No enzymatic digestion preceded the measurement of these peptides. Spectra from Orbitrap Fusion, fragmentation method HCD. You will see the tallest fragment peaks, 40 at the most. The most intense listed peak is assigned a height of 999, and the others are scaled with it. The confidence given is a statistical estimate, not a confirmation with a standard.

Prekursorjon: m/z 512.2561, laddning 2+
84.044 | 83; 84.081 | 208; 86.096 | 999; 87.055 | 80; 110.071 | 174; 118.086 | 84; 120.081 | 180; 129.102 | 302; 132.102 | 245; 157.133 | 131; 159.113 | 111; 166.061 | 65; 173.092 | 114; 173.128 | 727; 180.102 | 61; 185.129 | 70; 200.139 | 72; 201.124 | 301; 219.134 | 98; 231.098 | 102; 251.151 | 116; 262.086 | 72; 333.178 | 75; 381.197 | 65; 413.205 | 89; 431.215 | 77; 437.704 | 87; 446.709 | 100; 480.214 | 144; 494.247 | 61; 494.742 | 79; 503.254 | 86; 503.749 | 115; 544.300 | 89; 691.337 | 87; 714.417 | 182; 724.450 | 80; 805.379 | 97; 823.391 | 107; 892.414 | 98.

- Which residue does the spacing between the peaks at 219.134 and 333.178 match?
  The observed gap, 114.044, agrees with the residue mass of asparagine (N), 114.043.

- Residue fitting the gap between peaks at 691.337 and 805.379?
  The gap equals 114.042 and corresponds to asparagine (N), which has a residue mass of 114.043.

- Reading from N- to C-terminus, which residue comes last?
  It is leucine or isoleucine (L/I).

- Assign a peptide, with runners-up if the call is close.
  * SLTEIM[+15.9949]NSI - 99%

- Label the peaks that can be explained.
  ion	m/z
immonium E-H2O	84.044
immonium L/I	86.096
immonium N	87.055
y1	132.102
a2	173.128
b2	201.124
y2	219.134
TE internal	231.098
M[+15.9949]N internal	262.086
y3	333.178
b4-H2O	413.205
b4	431.215
y4	480.214
precursor-H2O^2	503.254
precursor-NH3^2	503.749
b5	544.300
b6	691.337
b7	805.379
y7	823.391
b8	892.414

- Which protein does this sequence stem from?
  Rapamycin-insensitive companion of mTOR (RICTOR, Q6R327), residues 1488 to 1496.

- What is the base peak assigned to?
  Ion: immonium L/I. m/z: 86.096. Corresponds to the immonium ion of leucine or isoleucine.

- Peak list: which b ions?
  b2, b4, b5, b6, b7 and b8.

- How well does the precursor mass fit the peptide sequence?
  From the calculated m/z, 512.2550, an error of +2.2 ppm follows.